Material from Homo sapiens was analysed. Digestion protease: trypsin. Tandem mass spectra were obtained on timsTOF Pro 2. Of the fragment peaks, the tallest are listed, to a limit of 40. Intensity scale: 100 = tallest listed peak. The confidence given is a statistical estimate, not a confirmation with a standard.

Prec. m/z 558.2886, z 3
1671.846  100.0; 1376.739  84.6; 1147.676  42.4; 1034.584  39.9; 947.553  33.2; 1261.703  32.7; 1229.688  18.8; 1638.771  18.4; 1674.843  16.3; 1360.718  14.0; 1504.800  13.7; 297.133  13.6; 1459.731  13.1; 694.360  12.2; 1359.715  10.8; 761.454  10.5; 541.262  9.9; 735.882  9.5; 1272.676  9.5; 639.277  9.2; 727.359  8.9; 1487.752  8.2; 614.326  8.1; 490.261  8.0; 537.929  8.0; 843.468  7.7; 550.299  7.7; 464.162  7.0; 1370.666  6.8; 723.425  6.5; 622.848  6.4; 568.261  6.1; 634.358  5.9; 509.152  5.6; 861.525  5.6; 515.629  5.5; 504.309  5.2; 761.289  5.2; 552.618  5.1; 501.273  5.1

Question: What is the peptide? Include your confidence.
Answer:
* (pyro)-QGQDNLSSVKETQKK | 99%

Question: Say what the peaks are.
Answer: y4 = 504.309; p-NH3³⁺ = 552.618; y11-NH3²⁺ = 622.848; b6 = 639.277; y6 = 761.454; y8 = 947.553; y9 = 1034.584; y10 = 1147.676; y11 = 1261.703; y12-NH3 = 1359.715; y12-NH3+i = 1360.718; y12 = 1376.739; y13-NH3 = 1487.752; y13 = 1504.800

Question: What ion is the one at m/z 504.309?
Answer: The ion observed at m/z 504.309 is y4. It represents the last 4 residues (TQKK), charge 1+.

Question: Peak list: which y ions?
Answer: y4, y6, y8, y9, y10, y11, y12 and y13.

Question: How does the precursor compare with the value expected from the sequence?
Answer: Using the theoretical m/z of 558.2882, one obtains an error of +0.7 ppm.

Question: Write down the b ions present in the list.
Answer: b6.